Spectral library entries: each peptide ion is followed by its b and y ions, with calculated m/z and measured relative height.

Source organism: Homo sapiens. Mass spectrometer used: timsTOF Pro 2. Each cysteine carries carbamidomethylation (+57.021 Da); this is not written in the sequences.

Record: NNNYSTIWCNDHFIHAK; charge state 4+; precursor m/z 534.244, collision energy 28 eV
229.093:766 b2
355.209:705 y3
491.249:786 y8++
506.199:249 b4
571.264:588 y9++
593.231:492 b5
615.361:314 y5
664.304:999 y10++
694.279:542 b6
720.846:730 y11++
752.420:451 y6
807.363:294 b7
981.490:61 y8
1141.521:365 y9
1153.473:294 b9

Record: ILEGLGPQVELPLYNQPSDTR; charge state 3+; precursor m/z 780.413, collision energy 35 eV
276.167:566 y2
409.194:763 y7++
413.239:327 b4
478.226:634 y4
490.725:562 y8++
526.324:441 b5
575.278:729 y5
583.345:509 b6
595.794:999 y10++
703.337:646 y6
766.391:99 y13++
808.456:425 b8
817.380:969 y7
907.458:463 y16++
907.525:228 b9
980.443:380 y8
1036.567:254 b10
1093.527:482 y9
1149.651:350 b11
1190.580:323 y10
1303.664:228 y11
1359.788:179 b13

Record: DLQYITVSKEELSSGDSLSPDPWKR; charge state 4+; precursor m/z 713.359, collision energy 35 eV
357.177:706 b3
520.240:957 b4
543.291:819 y9++
586.346:987 y4
600.804:766 y10++
633.324:490 b5
701.373:532 y5
716.347:473 y13++
798.426:413 y6
837.410:987 y15++
885.458:490 y7
920.472:999 b8
965.979:759 y17++
998.542:353 y8
1009.495:610 y18++
1109.553:759 y20++

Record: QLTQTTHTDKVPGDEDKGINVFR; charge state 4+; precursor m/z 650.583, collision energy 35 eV
322.187:95 y2
421.256:190 y3
535.299:183 y4
596.801:640 y10++
625.312:379 y11++
648.383:228 y5
673.352:158 b6
673.839:999 y12++
704.365:436 b13++
705.404:137 y6
787.420:335 y14++
833.499:148 y7
911.458:131 b8
948.526:171 y8
1026.485:150 b9
1077.569:118 y9
1346.670:124 y12

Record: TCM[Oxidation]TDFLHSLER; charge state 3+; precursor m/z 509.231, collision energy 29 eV
262.086:223 b2
304.162:152 y2
321.172:312 y5++
377.714:290 y6++
409.121:171 b3
417.246:200 y3
451.248:210 y7++
504.278:999 y4
508.762:307 y8++
510.169:223 b4
555.223:150 b9++
559.285:624 y9++
625.196:260 b5
632.803:338 y10++
641.337:597 y5
712.818:242 y11++
754.421:407 y6
772.264:26 b6
901.489:228 y7
1016.516:97 y8
1117.564:164 y9

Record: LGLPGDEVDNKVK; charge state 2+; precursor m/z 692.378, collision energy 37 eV
284.197:272 b3
374.276:333 y3
488.319:240 y4
682.341:342 b7
702.414:312 y6
831.457:999 y7
946.484:415 y8
1003.505:175 y9
1100.558:427 y10

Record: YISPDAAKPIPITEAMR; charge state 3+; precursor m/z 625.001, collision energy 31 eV
277.155:615 b2
364.187:846 b3
409.215:560 y7++
461.239:364 b4
506.239:380 y4
578.331:188 y10++
607.287:462 y5
684.382:329 b13++
720.371:227 y6
755.408:639 y14++
798.924:650 y15++
817.424:999 y7
1027.560:313 y9
1155.655:353 y10

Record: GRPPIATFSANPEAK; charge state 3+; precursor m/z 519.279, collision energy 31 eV
261.163:253 b5++
311.183:368 b3
347.193:285 y3
408.235:281 b4
432.217:221 y8++
444.245:480 y4
521.319:591 b5
558.288:193 y5
592.357:999 b6
623.327:140 y12++
629.325:313 y6
693.404:616 b7
716.357:151 y7
840.473:295 b8
863.426:255 y8
964.473:49 y9
998.542:170 b10
1035.510:106 y10

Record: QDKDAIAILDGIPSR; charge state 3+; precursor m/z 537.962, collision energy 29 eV
359.204:208 y3
428.232:108 b8++
472.288:257 y4
529.309:415 y5
558.252:261 b5
644.336:999 y6
671.336:288 b6
742.373:298 b7
742.409:141 y14++
757.420:280 y7
855.457:200 b8
1140.589:233 b11

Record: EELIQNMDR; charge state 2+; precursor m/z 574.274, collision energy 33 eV
259.092:619 b2
372.177:999 b3
421.186:572 y3
485.261:292 b4
535.229:550 y4
663.288:702 y5
776.372:637 y6
889.456:606 y7

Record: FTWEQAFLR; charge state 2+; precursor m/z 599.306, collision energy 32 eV
288.203:543 y2
435.271:219 y3
506.309:945 y4
634.367:999 y5
692.304:705 b5
763.341:257 b6
763.410:716 y6
949.489:810 y7
1050.537:304 y8